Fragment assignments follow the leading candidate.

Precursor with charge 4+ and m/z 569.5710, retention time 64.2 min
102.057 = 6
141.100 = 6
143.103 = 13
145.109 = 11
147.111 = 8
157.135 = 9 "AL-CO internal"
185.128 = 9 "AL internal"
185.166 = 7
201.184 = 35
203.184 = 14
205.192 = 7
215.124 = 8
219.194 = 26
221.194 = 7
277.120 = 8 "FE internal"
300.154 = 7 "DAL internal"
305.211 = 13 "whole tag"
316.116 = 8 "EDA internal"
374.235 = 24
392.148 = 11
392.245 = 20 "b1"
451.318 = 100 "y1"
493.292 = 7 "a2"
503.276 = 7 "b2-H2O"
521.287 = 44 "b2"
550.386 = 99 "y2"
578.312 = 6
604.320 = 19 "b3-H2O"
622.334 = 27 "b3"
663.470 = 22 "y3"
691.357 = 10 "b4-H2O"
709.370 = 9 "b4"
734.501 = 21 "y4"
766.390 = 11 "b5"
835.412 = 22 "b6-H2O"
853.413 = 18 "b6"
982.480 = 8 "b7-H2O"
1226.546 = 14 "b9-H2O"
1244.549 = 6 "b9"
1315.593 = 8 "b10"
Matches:
* (itraq8)-SETSGSFEDALLAIVK(itraq8), probability 99%
Modifications: an iTRAQ 8-plex tag on the N-terminus and an iTRAQ 8-plex tag on K16 | Formula: C87[13C]14H167N23[15N]2O33 | Error: -0.9 ppm | Bond coverage: 12 of 15 | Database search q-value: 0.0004 | Order not shown by the fragments: F7-D9

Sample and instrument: The biological source of the sample is Homo sapiens. Recorded for this sample: strain: Calu-3; material: cells. The proteins were cleaved with trypsin. Run on TripleTOF 5600.